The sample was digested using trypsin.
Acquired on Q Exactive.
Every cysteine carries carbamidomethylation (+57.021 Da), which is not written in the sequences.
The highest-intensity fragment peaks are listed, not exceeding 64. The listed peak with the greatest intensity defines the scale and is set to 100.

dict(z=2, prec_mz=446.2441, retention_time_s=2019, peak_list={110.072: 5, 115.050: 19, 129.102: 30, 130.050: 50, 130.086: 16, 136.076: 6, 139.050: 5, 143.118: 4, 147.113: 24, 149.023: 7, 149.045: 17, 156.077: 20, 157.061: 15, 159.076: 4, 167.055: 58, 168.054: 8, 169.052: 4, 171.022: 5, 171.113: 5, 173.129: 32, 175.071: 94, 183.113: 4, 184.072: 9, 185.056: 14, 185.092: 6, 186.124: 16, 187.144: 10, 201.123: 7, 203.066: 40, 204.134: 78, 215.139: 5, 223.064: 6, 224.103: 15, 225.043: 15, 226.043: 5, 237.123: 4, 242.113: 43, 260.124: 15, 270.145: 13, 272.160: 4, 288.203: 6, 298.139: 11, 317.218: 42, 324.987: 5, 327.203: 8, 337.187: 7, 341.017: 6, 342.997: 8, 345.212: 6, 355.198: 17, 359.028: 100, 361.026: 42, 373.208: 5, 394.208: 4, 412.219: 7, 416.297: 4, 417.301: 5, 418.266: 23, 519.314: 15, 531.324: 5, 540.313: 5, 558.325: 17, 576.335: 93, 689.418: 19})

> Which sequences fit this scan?
DSLGTTLGK
Est. probability: 99%

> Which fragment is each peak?
y(1)-H2O: 129.102
y(1)-NH3: 130.086
internal LG-CO: 143.118
y(1): 147.113
internal GT: 159.076
internal LG: 171.113
a(2): 175.071
b(2)-H2O: 185.056
y(2)-H2O: 186.124
internal TL-CO: 187.144
y(4)-NH3 2+: 201.123
b(2): 203.066
y(2): 204.134
internal TL: 215.139
internal GTT-H2O: 242.113
internal GTT: 260.124
internal LGT: 272.160
b(3)-H2O: 298.139
y(3): 317.218
y(7) 2+: 345.212
internal LGTT: 373.208
y(4): 418.266
y(5): 519.314
y(6)-H2O: 558.325
y(6): 576.335
y(7): 689.418